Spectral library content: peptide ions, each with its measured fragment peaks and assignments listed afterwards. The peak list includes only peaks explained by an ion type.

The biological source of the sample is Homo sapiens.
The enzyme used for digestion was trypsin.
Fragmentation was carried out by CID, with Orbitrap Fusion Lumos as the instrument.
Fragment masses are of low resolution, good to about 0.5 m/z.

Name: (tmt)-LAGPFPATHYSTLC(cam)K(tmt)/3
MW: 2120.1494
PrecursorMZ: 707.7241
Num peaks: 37
343.27 7 b1
376.33 18 y1
414.39 8 b2
471.31 7 b3
536.35 73 y2
552.44 42 b9-H2O 2+
560.47 8 y7-H2O 2+
561.42 71 b9 2+
569.38 31 y7 2+
619.91 11 y8 2+
642.95 83 b10 2+
649.46 32 y3
677.43 39 b11-H2O 2+
686.45 52 b11 2+
695.00 10 y10-H2O 2+
701.80 11 p-H2O 3+
715.52 41 b5
728.02 50 b12-H2O 2+
736.93 12 b12 2+
750.48 37 y4
784.57 42 b13-H2O 2+ or a6
793.61 17 b13 2+
837.54 100 y5
838.52 16 y5 isotope
854.44 7 y13 2+
873.66 17 b14 2+
883.61 23 b7
890.01 16 y14 2+
966.64 18 b8-H2O
982.63 14 y6-H2O
983.48 7 y6-H2O isotope
984.58 50 b8
985.64 10 b8 isotope
1000.60 62 y6
1001.55 14 y6 isotope
1121.72 5 b9
1137.66 11 y7
Posterior probability: 0.99

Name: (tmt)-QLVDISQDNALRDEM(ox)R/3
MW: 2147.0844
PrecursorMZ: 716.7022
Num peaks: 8
322.10 12 y2
510.78 32 y8 2+
685.52 43 b4
686.46 12 b4 isotope
732.43 26 y12 2+
849.59 59 b13 2+
914.08 100 b14 2+
1128.62 25 b8
Posterior probability: 0.99